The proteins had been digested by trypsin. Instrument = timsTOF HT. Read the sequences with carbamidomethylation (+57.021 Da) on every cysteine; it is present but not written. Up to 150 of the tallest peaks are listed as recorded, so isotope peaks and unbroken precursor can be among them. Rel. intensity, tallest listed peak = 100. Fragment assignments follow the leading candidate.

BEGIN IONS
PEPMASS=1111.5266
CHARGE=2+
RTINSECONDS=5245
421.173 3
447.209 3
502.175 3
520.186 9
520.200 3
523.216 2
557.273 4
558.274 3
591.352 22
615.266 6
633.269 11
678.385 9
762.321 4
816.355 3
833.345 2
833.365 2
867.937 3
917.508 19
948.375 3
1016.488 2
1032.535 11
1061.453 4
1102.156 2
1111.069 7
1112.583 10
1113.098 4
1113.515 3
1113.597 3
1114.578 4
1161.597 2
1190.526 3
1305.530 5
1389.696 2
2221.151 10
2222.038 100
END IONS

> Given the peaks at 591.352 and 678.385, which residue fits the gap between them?
The gap is 87.033, which matches serine (S), residue mass 87.032.

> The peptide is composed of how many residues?
21 residues long.

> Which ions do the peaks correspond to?
447.21 MMAI internal | 502.18 b5-18 | 520.19 b5 | 591.35 y5 | 615.27 b6-18 | 633.27 b6 | 678.39 y6 | 762.32 b7 | 833.35 b8 | 917.51 y9 | 948.38 b9 | 1032.54 y10 | 1061.45 b10 | 1161.60 y11 | 1190.53 b11 | 1305.53 b12 | 1389.70 y13 | 2222.04 parent

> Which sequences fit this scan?
EGMMAIEADIEDPAASPIFSK 99%

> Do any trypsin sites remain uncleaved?
None were missed.

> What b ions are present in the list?
b5, b6, b7, b8, b9, b10, b11 and b12.

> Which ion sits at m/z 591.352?
The ion at m/z 591.352 is y5, corresponding to the last 5 residues (PIFSK), charge 1+.

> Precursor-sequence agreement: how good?
Since the calculated m/z is 1111.5214, the error works out to +4.7 ppm.